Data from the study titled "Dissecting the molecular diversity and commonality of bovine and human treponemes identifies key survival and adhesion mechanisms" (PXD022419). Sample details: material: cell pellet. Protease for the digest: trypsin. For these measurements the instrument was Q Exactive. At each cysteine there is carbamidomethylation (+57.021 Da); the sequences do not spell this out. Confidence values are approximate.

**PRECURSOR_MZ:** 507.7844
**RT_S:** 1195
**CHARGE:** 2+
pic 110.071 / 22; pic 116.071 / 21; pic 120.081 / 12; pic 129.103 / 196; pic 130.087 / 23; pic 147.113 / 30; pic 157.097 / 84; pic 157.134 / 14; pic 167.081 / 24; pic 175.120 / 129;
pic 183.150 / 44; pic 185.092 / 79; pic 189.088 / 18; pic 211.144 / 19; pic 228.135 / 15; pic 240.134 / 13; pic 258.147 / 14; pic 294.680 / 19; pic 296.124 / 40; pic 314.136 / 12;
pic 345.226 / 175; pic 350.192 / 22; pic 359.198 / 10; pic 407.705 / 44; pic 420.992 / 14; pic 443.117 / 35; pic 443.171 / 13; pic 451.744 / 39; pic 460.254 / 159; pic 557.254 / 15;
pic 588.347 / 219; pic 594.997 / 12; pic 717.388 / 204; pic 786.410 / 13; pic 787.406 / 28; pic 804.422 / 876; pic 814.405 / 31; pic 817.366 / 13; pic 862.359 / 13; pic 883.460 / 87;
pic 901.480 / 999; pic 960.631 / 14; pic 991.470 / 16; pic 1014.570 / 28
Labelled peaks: 157.10 is int(PS-CO), 167.08 is int(PS-H2O), 175.12 is y1, 183.15 is a2, 185.09 is int(PS), 211.14 is b2, 240.13 is int(EK-H2O), 258.15 is int(EK), 294.68 is y5(2+), 296.12 is int(PSE-H2O), 314.14 is int(PSE), 345.23 is y3, 350.19 is y6-H2O(2+), 359.20 is y6(2+), 460.25 is y4, 557.25 is int(PSEKD), 588.35 is y5, 717.39 is y6, 786.41 is y7-H2O, 787.41 is y7-NH3, 804.42 is y7, 883.46 is y8-H2O, 901.48 is y8
Best match: IPSEKDAVR
Confidence: almost certain
PTMs: none; Chemical formula: C43H75N13O15; Calculated monoisotopic mass: 1013.5506 Da; Cleavages seen: 7 of 8; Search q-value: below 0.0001; Observed mass: 1013.554 Da; Residues the ladder does not order: A7-V8